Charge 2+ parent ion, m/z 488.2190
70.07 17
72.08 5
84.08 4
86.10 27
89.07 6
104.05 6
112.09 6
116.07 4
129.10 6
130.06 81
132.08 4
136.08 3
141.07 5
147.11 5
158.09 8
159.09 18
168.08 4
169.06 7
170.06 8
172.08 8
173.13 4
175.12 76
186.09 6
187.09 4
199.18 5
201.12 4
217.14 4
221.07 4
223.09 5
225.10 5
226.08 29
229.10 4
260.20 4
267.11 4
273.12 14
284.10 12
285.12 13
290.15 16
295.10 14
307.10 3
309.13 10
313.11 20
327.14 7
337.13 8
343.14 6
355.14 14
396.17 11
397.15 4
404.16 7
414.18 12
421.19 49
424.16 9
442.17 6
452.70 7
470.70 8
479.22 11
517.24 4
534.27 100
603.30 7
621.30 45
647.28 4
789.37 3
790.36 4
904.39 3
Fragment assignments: [(86.10, "L/I immonium"), (104.05, "M immonium"), (112.09, "R-NH3 immonium"), (141.07, "a2+"), (158.09, "y1-NH3+"), (159.09, "W immonium"), (169.06, "b2+"), (173.13, "int. SL-CO"), (175.12, "y1+"), (201.12, "int. SL"), (273.12, "y2-NH3+"), (284.10, "int. N[Ammonia-loss]W"), (290.15, "y2+"), (327.14, "a3+"), (337.13, "b3-H2O+"), (355.14, "b3+"), (404.16, "y3-NH3+"), (414.18, "a4+"), (421.19, "y3+"), (424.16, "b4-H2O+"), (442.17, "b4+"), (452.70, "y7++"), (479.22, "parent-H2O++"), (517.24, "y4-NH3+"), (534.27, "y4+"), (603.30, "y5-H2O+"), (621.30, "y5+"), (789.37, "y6-H2O+"), (790.36, "y6-NH3+"), (904.39, "y7+")]
Peptide candidates:
  AN[Ammonia-loss]WSLMDR | 65%

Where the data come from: Taxon: Segatella baroniae B14. Recorded for this sample: strain: B14; material: cells; medium: M2-B. The digestion used trypsin. MS/MS on Q Exactive HF, fragmentation by HCD.